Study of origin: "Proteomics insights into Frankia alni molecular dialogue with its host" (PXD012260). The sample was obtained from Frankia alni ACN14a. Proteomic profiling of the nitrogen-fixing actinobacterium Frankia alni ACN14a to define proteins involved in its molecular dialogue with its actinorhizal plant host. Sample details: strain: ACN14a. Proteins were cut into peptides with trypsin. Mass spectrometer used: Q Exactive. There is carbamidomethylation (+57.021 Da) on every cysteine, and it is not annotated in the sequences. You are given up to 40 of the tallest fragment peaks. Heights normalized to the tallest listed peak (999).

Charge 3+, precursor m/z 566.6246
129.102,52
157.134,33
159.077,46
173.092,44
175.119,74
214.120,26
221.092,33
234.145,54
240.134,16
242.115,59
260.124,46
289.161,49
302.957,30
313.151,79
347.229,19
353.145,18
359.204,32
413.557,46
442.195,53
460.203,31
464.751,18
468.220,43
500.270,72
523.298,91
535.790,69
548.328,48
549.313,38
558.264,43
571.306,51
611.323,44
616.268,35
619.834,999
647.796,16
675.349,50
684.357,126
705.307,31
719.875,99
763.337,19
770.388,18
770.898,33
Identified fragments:
159.077 b2
173.092 internal TA
175.119 y1
214.120 internal AAA
240.134 internal PAA
242.115 b3-H2O
260.124 b3
313.151 b4-H2O
359.204 y3
442.195 b5-H2O
460.203 b5
464.751 y9²⁺
500.270 y10²⁺
535.790 y11²⁺
571.306 y12²⁺
611.323 y13-NH3²⁺
619.834 y13²⁺
675.349 y14-H2O²⁺
684.357 y14²⁺
719.875 y15²⁺
Candidate peptides:
- TGTAEPAAAGTTGPRPSR (0.99)
Modified residues: none
Elemental formula: C69H116N24O26
Error: +1.6 ppm
Backbone bonds with an ion: 10 of 17
Protein match: Glycosyltransferase RgtA/B/C/D-like domain-containing protein (FRAAL1227, Q0RRD2)
Protein positions: 12-29